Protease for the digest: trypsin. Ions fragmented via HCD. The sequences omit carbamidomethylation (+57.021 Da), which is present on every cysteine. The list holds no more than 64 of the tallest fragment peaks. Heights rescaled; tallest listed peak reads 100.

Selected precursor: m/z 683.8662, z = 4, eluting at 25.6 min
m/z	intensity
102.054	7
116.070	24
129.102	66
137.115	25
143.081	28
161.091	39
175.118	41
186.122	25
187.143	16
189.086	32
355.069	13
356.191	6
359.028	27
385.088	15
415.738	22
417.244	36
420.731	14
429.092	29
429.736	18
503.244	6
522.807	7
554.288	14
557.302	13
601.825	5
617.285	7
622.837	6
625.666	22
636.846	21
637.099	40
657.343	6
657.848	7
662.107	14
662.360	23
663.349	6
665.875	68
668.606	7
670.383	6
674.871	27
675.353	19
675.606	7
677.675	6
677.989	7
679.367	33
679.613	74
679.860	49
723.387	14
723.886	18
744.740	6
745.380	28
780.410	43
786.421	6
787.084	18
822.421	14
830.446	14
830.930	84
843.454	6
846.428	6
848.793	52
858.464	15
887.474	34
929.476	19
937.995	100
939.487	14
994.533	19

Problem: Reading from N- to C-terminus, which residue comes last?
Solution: Arginine [R].

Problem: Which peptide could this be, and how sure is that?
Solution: STGKENKITITNDKGRLSKEDIER (prob. 0.99)

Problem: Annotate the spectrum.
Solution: 102.054 imm E, 161.091 a2, 175.118 y1, 186.122 internal GK, 189.086 b2, 356.191 b4-H2O, 417.244 y3, 420.731 b8-H2O++, 429.736 b8++, 503.244 b5, 554.288 y14+++, 601.825 y10++, 617.285 b6, 625.666 y16+++, 636.846 y22++++, 637.099 y22++++ M+1, 662.107 y23++++, 662.360 y23++++ M+1, 665.875 y11++, 679.367 precursor-H2O++++, 679.613 precursor-NH3++++, 679.860 precursor-NH3++++ M+1, 723.387 y12++, 723.886 y12++ M+1, 745.380 b7, 780.410 y13++, 787.084 y20+++, 822.421 y14-NH3++, 830.930 y14++, 848.793 y22+++, 858.464 b8, 887.474 y15++, 929.476 y16-NH3++, 937.995 y16++, 994.533 y17++